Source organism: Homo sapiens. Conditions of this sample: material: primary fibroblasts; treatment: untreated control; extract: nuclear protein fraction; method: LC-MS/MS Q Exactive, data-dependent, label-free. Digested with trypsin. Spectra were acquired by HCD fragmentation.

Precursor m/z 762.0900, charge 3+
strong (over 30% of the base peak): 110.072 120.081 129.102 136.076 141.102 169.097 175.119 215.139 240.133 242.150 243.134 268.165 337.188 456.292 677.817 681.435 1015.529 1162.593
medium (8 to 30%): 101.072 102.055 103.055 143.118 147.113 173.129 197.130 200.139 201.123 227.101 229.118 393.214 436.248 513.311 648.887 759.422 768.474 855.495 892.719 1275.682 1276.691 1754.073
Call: ELAPAVSVLQLFC[Carbamidomethyl]SSPKPALR selected as M+1 (probable, 90%)
Modified residues: carbamidomethylation on C13 | Backbone bonds with an ion: 9 of 20 | Protein match: Coatomer subunit gamma-2 (COPG2, Q9UBF2) | Protein positions: 284-304 | Order taken from the database: E1-L2, A3-Q10, P16-K17, P18-L20
Ions assigned:
mz,ion
101.07,imm Q
102.06,a1
120.08,imm F
141.10,int. AP-CO
169.10,int. AP
175.12,y1
215.14,a2
240.13,int. APA
242.15,int. LQ
243.13,b2
268.17,int. PAV
393.21,b4-H2O
456.29,y4
681.44,y6
768.47,y7
855.50,y8
1015.53,y9
1162.59,y10
1275.68,y11
1276.69,y11 13C